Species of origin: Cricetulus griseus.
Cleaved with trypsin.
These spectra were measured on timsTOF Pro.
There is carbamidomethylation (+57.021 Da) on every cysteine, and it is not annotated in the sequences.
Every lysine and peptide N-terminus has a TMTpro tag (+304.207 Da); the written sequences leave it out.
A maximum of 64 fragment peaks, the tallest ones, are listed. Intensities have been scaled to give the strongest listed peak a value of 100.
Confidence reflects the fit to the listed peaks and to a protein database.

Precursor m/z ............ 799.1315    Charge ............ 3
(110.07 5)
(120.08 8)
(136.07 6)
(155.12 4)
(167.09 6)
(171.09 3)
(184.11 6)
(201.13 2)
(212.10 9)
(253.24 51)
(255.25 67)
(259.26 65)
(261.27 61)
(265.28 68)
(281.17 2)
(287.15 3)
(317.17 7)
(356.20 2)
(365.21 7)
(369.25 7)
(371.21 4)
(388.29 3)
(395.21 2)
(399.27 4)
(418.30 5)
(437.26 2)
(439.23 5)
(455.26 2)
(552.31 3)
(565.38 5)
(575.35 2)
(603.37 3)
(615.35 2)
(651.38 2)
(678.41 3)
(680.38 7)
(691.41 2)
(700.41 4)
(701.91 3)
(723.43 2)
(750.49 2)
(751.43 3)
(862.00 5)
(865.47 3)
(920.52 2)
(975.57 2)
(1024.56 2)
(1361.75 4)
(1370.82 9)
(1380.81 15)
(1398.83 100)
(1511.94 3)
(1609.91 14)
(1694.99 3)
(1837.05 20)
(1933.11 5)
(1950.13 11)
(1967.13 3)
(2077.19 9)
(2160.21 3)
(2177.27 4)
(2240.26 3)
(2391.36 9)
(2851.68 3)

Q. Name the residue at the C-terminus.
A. Serine (S).

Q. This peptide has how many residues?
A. Peptide length = 16 residues.

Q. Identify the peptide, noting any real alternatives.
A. IFDANTKPNLNLQVLS - 0.99

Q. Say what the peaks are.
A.
| m/z | ion |
|---|---|
| 418.30 | b1 |
| 565.38 | b2 |
| 680.38 | b3 |
| 751.43 | b4 |
| 865.47 | b5 |
| 1398.83 | b7 |
| 1609.91 | b9 |
| 862.00 | b10^2 |
| 1837.05 | b11 |
| 1950.13 | b12 |
| 975.57 | b12^2 |
| 2177.27 | b14 |
| 1380.81 | b7-H2O |
| 691.41 | b7-NH3^2 |
| 1933.11 | b12-NH3 |
| 2160.21 | b14-NH3 |
| 723.43 | a4 |
| 439.23 | internal PNLN |
| 552.31 | internal PNLNL |
| 120.08 | immonium F |

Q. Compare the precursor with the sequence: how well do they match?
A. Error -1.7 ppm vs. calculated m/z 799.1329.

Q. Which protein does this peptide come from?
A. UDP-glucose 6-dehydrogenase (LOC100770435, A0A9J7HBW4), residues 147 to 162 (other genes whose proteins hold it: 2).

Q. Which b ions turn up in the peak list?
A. b1, b2, b3, b4, b5, b7, b9, b10, b11, b12 and b14.